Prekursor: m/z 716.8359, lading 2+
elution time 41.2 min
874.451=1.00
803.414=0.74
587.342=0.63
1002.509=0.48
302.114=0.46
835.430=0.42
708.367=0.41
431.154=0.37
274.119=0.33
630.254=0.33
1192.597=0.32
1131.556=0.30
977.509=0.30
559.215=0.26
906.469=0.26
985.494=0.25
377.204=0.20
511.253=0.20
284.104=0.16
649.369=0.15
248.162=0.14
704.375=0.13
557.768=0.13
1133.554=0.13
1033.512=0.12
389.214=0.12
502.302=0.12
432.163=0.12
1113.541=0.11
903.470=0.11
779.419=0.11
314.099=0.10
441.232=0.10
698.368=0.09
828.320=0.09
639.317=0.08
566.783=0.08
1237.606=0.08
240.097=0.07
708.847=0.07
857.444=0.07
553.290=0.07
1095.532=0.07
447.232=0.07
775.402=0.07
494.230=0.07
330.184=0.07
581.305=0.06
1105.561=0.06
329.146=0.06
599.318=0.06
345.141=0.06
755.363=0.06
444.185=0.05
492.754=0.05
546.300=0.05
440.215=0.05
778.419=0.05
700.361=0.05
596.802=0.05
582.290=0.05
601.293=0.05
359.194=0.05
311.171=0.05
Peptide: DWEQASEPIETK [99%]
Modified residues: none | Molecular formula: C62H93N15O24 | Theoretical neutral mass: 1431.6518 Da | Mass error: +3.8 ppm | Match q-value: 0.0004 | Measured neutral mass: 1431.657 Da | Residues the ladder does not order: D1-W2, S6-E7, P8-I9, T11-K12
Explained peaks:
874.451=1.00 = y8
803.414=0.74 = y7
587.342=0.63 = y5
1002.509=0.48 = y9
302.114=0.46 = b2
835.430=0.42 = unknown
708.367=0.41 = unknown
431.154=0.37 = b3
274.119=0.33 = a2
630.254=0.33 = b5
1192.597=0.32 = unknown
1131.556=0.30 = y10
977.509=0.30 = unknown
559.215=0.26 = b4
906.469=0.26 = unknown
985.494=0.25 = y9-NH3
377.204=0.20 = y3
511.253=0.20 = unknown
284.104=0.16 = b2-H2O
649.369=0.15 = unknown
248.162=0.14 = y2
704.375=0.13 = unknown
557.768=0.13 = y10-NH3++
1133.554=0.13 = unknown
1033.512=0.12 = unknown
389.214=0.12 = unknown
502.302=0.12 = unknown
432.163=0.12 = unknown
1113.541=0.11 = y10-H2O
903.470=0.11 = unknown
779.419=0.11 = unknown
314.099=0.10 = unknown
441.232=0.10 = unknown
698.368=0.09 = y6-H2O
828.320=0.09 = b7-H2O
639.317=0.08 = unknown
566.783=0.08 = unknown
1237.606=0.08 = unknown
240.097=0.07 = unknown
708.847=0.07 = unknown
857.444=0.07 = unknown
553.290=0.07 = unknown
1095.532=0.07 = unknown
447.232=0.07 = unknown
775.402=0.07 = unknown
494.230=0.07 = unknown
330.184=0.07 = unknown
581.305=0.06 = unknown
1105.561=0.06 = unknown
329.146=0.06 = int EQA
599.318=0.06 = unknown
345.141=0.06 = unknown
755.363=0.06 = unknown
444.185=0.05 = int WEQ
492.754=0.05 = y9-H2O++
546.300=0.05 = unknown
440.215=0.05 = unknown
778.419=0.05 = unknown
700.361=0.05 = unknown
596.802=0.05 = unknown
582.290=0.05 = unknown
601.293=0.05 = unknown
359.194=0.05 = y3-H2O
311.171=0.05 = unknown
Another precursor seems to contribute: QISQAAGEFLNQK (2+, m/z 717.37): 389.214: y3, 502.302: y4, 599.318: b6, 649.369: y5, 835.430: y7, 906.469: y8, 977.509: y9, 1105.561: y10, 1192.597: y11

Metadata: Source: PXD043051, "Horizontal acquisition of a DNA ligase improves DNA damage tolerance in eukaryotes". The sample was sourced from Adineta vaga. Peptides were generated by digestion with trypsin. Data were collected on timsTOF Pro.